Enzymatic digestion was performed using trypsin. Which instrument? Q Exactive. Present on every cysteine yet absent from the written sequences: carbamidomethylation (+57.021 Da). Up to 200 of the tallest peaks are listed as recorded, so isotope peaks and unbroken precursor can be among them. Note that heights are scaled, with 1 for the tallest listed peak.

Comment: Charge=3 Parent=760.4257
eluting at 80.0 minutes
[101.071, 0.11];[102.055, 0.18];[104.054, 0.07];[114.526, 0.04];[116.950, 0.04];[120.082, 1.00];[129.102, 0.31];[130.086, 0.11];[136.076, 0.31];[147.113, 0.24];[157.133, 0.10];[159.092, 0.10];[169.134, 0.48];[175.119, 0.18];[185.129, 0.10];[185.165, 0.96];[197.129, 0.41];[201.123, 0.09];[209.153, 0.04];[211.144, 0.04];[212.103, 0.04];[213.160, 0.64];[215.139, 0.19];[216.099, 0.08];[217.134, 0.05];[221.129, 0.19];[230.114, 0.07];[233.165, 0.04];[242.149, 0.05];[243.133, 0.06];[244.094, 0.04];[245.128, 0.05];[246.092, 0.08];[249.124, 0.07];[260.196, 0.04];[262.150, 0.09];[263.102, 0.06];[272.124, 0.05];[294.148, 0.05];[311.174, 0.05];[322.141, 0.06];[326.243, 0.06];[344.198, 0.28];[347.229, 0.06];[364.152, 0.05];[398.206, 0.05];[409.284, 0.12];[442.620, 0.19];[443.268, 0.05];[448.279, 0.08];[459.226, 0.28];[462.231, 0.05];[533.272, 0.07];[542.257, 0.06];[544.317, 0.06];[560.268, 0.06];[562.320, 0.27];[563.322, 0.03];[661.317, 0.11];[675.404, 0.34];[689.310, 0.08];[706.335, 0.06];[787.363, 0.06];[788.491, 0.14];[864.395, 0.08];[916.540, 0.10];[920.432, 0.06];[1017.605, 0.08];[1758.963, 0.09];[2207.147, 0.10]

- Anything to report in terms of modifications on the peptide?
  Modifications to report: none.

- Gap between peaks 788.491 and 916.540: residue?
  The residue matching the gap of 128.049 is glutamine (Q), residue mass 128.059.

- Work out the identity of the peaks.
  120.08 -> immonium F, 185.17 -> a2, 213.16 -> b2, 169.13 -> internal PV-CO, 197.13 -> internal PV, 675.40 -> y6, 129.10 -> y1-H2O, 459.23 -> internal PVFD, 344.20 -> internal FPV, 562.32 -> y5, 147.11 -> y1, 221.13 -> internal TF-CO, 215.14 -> internal IT, 102.06 -> immonium E, 788.49 -> y7, 409.28 -> b4-H2O, 101.07 -> immonium Q, 130.09 -> y1-NH3, 916.54 -> y8, 201.12 -> internal SI, 448.28 -> y4, 216.10 -> internal NT, 689.31 -> internal PVFDTE, 230.11 -> internal TQ, 249.12 -> internal TF, 347.23 -> y3, 326.24 -> b3, 263.10 -> internal FD, 560.27 -> internal PVFDT, 245.13 -> internal FP, 364.15 -> internal FDT, 217.13 -> internal FP-CO, 242.15 -> internal QI, 212.10 -> internal TQ-H2O, 260.20 -> y2, 563.32 -> y5 M+1

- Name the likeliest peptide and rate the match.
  {"LVITFPVFDTETQIINTSIK": "99%"}

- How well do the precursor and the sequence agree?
  With a calculated m/z of 760.4226, the error comes to +4.0 ppm.

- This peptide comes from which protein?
  Uncharacterized protein (FUT82_00265, A0AAE6IRW9, Treponema phagedenis), residues 286 to 305 (not unique: other genes encoding it, 1).